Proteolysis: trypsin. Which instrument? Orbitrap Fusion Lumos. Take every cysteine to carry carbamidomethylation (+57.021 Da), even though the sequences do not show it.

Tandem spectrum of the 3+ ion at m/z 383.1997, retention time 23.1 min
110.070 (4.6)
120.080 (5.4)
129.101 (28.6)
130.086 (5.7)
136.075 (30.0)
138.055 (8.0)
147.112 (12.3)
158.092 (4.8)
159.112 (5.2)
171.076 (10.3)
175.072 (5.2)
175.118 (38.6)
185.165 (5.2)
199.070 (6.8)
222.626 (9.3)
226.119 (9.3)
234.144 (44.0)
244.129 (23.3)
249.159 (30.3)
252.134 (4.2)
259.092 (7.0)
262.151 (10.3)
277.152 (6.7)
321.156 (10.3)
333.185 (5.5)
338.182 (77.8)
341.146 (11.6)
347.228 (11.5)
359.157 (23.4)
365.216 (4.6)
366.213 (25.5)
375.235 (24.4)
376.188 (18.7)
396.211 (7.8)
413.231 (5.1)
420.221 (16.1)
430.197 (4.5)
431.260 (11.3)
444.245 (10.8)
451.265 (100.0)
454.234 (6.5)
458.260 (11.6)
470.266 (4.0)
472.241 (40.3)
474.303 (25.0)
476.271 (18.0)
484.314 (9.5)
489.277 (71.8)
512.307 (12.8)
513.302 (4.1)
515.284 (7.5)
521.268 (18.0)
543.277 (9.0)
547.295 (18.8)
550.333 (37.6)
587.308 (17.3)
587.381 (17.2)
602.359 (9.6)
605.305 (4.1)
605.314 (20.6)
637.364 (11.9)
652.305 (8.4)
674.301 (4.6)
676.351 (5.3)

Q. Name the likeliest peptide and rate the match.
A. KDDIAEEISK
Chance of being right: 99%

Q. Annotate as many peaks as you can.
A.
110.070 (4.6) [?]
120.080 (5.4) [?]
129.101 (28.6) [y(1)-H2O]
130.086 (5.7) [y(1)-NH3]
136.075 (30.0) [?]
138.055 (8.0) [?]
147.112 (12.3) [y(1)]
158.092 (4.8) [?]
159.112 (5.2) [?]
171.076 (10.3) [b(3)-H2O(2+)]
175.072 (5.2) [?]
175.118 (38.6) [?]
185.165 (5.2) [?]
199.070 (6.8) [?]
222.626 (9.3) [?]
226.119 (9.3) [b(2)-H2O]
234.144 (44.0) [y(2)]
244.129 (23.3) [b(2)]
249.159 (30.3) [?]
252.134 (4.2) [?]
259.092 (7.0) [?]
262.151 (10.3) [?]
277.152 (6.7) [?]
321.156 (10.3) [?]
333.185 (5.5) [?]
338.182 (77.8) [?]
341.146 (11.6) [b(3)-H2O]
347.228 (11.5) [y(3)]
359.157 (23.4) [b(3)]
365.216 (4.6) [?]
366.213 (25.5) [?]
375.235 (24.4) [?]
376.188 (18.7) [?]
396.211 (7.8) [?]
413.231 (5.1) [?]
420.221 (16.1) [?]
430.197 (4.5) [?]
431.260 (11.3) [?]
444.245 (10.8) [a(4)]
451.265 (100.0) [?]
454.234 (6.5) [b(4)-H2O]
458.260 (11.6) [y(4)-H2O]
470.266 (4.0) [?]
472.241 (40.3) [b(4)]
474.303 (25.0) [?]
476.271 (18.0) [y(4)]
484.314 (9.5) [?]
489.277 (71.8) [?]
512.307 (12.8) [?]
513.302 (4.1) [?]
515.284 (7.5) [a(5)]
521.268 (18.0) [?]
543.277 (9.0) [b(5)]
547.295 (18.8) [?]
550.333 (37.6) [?]
587.308 (17.3) [y(5)-H2O]
587.381 (17.2) [?]
602.359 (9.6) [?]
605.305 (4.1) [?]
605.314 (20.6) [y(5)]
637.364 (11.9) [?]
652.305 (8.4) [?]
674.301 (4.6) [?]
676.351 (5.3) [y(6)]

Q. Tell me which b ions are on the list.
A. b2, b3, b4 and b5.

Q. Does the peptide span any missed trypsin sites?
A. 1 altogether: after K1.

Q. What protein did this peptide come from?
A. SD17909p (Cnx99A, Q86P47), residues 167 to 176.